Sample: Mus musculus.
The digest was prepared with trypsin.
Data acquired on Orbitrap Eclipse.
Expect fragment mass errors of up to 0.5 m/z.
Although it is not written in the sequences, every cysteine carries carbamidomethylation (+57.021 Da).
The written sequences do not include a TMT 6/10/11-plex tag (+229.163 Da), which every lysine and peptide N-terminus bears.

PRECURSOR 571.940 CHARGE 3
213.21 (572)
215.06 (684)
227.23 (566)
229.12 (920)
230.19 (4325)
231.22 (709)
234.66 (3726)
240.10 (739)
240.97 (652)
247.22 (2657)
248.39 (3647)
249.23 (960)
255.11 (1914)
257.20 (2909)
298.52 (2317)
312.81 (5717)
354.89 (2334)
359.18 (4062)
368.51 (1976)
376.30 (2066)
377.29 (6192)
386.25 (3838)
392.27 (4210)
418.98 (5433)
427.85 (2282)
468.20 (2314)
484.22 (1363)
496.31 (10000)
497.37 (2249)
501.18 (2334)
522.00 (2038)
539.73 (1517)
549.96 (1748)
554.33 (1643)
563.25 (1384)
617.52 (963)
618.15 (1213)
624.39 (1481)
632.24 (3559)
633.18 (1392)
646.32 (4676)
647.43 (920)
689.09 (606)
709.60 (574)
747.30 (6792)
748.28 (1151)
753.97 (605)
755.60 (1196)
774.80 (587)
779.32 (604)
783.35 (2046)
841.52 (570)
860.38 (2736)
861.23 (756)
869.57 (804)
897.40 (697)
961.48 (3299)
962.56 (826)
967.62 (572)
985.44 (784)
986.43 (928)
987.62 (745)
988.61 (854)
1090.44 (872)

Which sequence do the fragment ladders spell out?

Neutral mass 1712.798 Da (precursor m/z 571.940, 3+).

y-ion ladder, read starting at the C-terminus, from H2O plus a proton (19.018):
y? 386.25: +367.23 = unidentified residues
y? 501.18: +114.93 = D
y? 632.24: +131.06 = M
y? 747.30: +115.06 = D
y? 860.38: +113.08 = L/I
y? 961.48: +101.10 = T
y? 1090.44: +128.96 = E
Last y -> MH+ (whole peptide): 623.37 = unidentified residues

b series (read from the N-terminus; start 1.007, a proton):
b1 359.18: +358.17 = E with the terminal +229.16
b2 496.31: +137.13 = H
b3 624.39: +128.08 = Q
b? 967.62: +343.23 = unidentified residues

These singly charged ions give only part of the sequence: EHQETLDMD{367.23}. Read L as L or I.

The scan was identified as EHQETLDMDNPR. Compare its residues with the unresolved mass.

- NPR: calculated 367.197, observed 367.23
Calculated mass 1712.799 Da; observed 1712.798 Da.

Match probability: 0.99
Annotated peaks: 386.25 y3; 501.18 y4; 632.24 y5; 747.30 y6; 860.38 y7; 961.48 y8; 1090.44 y9; 359.18 b1; 496.31 b2; 624.39 b3; 312.81 b3++; 377.29 b4++; 427.85 b5++; 967.62 b6; 255.11 y2-NH3; 468.20 a2; 484.22 b6++ or y4-NH3; 497.37 b2 isotope; 633.18 y5 isotope; 748.28 y6 isotope; 861.23 y7 isotope; 962.56 y8 isotope